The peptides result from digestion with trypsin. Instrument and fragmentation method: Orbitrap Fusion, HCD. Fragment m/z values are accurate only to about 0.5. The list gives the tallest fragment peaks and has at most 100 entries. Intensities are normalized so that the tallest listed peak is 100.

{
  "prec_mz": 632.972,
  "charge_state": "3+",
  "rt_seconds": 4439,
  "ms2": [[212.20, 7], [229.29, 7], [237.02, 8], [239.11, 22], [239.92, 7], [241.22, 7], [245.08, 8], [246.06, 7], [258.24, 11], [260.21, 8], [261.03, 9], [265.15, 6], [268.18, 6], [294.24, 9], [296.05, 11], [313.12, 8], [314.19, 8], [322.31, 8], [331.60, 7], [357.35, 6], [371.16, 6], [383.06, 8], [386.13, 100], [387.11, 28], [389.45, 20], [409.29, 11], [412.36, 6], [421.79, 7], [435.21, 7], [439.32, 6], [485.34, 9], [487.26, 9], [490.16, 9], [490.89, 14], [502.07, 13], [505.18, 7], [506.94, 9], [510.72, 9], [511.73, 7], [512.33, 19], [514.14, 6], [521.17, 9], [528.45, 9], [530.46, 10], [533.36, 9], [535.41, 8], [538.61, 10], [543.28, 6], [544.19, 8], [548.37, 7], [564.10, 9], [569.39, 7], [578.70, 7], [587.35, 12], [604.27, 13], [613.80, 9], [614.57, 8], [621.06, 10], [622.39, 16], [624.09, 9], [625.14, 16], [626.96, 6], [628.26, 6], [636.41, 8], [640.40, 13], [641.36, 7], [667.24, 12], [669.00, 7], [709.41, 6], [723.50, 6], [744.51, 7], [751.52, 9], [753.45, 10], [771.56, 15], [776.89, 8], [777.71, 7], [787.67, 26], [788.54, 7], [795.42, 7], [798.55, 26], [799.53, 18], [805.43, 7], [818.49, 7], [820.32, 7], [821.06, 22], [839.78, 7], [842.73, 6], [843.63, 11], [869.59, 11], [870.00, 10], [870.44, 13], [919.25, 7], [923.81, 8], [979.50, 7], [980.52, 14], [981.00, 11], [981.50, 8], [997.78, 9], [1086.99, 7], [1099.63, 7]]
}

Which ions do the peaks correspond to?
229.29 (y2-NH3); 241.22 (b2-NH3); 258.24 (b2); 409.29 (y3); 535.41 (b5-H2O); 622.39 (b6-H2O); 640.40 (b6); 641.36 (b6 isotope); 723.50 (y12++); 787.67 (b7); 788.54 (b7 isotope); 798.55 (y6); 869.59 (y7); 997.78 (y8); 1099.63 (b10)

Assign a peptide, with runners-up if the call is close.
EQPPTSFLQAMEEYVK
Confidence in the match: 99%

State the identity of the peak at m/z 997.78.
The annotation at m/z 997.78 is y8, which stands for the last 8 residues (QAMEEYVK), charge 1+.

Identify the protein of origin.
Putative clathrin assembly protein At5g35200 (At5g35200, Q9LHS0), residues 286 to 301; it is shared, with other genes numbering 2.

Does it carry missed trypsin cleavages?
None.

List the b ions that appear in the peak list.
b2, b6, b7 and b10.